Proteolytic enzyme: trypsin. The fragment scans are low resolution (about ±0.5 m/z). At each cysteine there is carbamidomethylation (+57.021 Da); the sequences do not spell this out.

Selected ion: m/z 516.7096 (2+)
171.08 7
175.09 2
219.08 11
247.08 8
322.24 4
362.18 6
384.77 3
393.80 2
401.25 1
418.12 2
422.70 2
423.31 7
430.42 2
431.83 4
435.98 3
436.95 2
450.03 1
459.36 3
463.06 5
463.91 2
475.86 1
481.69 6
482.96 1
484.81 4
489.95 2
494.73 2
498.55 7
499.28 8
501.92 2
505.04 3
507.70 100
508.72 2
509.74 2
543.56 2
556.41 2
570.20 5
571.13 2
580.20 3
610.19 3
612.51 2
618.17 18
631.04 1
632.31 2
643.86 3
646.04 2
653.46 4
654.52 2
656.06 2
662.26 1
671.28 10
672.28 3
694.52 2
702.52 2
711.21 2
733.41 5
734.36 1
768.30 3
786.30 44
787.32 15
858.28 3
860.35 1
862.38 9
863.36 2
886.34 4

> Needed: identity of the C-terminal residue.
R (arginine).

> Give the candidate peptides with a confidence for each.
DMDTM[Oxidation]TFR (confidence 0.99)

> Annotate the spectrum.
a2 at 219.08; b2 at 247.08; y2 at 322.24; b3 at 362.18; y6 2+ at 393.80; y3 at 423.31; b4 at 463.06; b4 isotope at 463.91; parent-H2O 2+ at 507.70; y4 at 570.20; y4 isotope at 571.13; b5 at 610.19; y5 at 671.28; y5 isotope at 672.28; b6 at 711.21; y6-H2O at 768.30; y6 at 786.30; y6 isotope at 787.32; b7 at 858.28

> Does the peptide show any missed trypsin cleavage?
No missed sites.

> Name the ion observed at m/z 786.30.
For m/z 786.30, the assignment is y6: the last 6 residues (DTMTFR), charge 1+.

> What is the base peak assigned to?
The peak at m/z 507.70 is parent-H2O 2+: the whole peptide after loss of water.